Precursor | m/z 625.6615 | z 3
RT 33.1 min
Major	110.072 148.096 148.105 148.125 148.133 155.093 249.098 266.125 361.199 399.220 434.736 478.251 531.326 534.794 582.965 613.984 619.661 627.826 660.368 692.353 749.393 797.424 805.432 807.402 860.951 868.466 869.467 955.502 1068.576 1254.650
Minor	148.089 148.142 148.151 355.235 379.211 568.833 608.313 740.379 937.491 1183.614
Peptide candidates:
#1 HQLLEADISAHEDRLK - 99%
Modifications: none
Theoretical neutral mass: 1873.9646 Da
Share of listed intensity explained: 73%
Cleavages seen: 12 of 15
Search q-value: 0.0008
Measured neutral mass: 1873.963 Da
Order not fixed by the main ion series: D13-K16
Peaks accounted for: 110.072 imm. H; 249.098 b2-NH3; 266.125 b2; 355.235 int(QLL); 361.199 b3-H2O; 379.211 b3; 399.220 y6^2; 434.736 y7^2; 478.251 y8^2; 531.326 y4; 534.794 y9^2; 608.313 b11^2; 619.661 precursor-H2O^3; 627.826 y11^2; 660.368 y5; 692.353 y12^2; 740.379 y13-NH3^2; 797.424 y6; 805.432 y14^2; 807.402 b7; 860.951 y15-NH3^2; 868.466 y7; 869.467 y15^2; 937.491 y8-H2O; 955.502 y8; 1068.576 y9; 1183.614 y10; 1254.650 y11

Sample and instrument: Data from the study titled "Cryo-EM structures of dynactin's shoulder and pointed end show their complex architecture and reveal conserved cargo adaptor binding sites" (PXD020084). The sample derives from Homo sapiens. Structural study of the dynactin complex combining cryo-EM with crosslinking mass spectrometry to build models of the shoulder and pointed end. Purified dynactin was crosslinked with BS3, digested, and crosslinked peptides were enriched by strong cation exchange and size exclusion chromatography fractionation before LC-MS/MS; crosslinks support subunit assignment. Conditions of this sample: run type: fraction series; material: purified dynactin complex from brain; treatment: BS3 crosslinking; dose: 1.5 mM BS3; time: 2 hours crosslinking at 4 °C; extract: strong cation exchange crosslink enrichment; fraction: SCX fractions 24-27. The enzyme used for digestion was trypsin. Recorded on Orbitrap Fusion Lumos.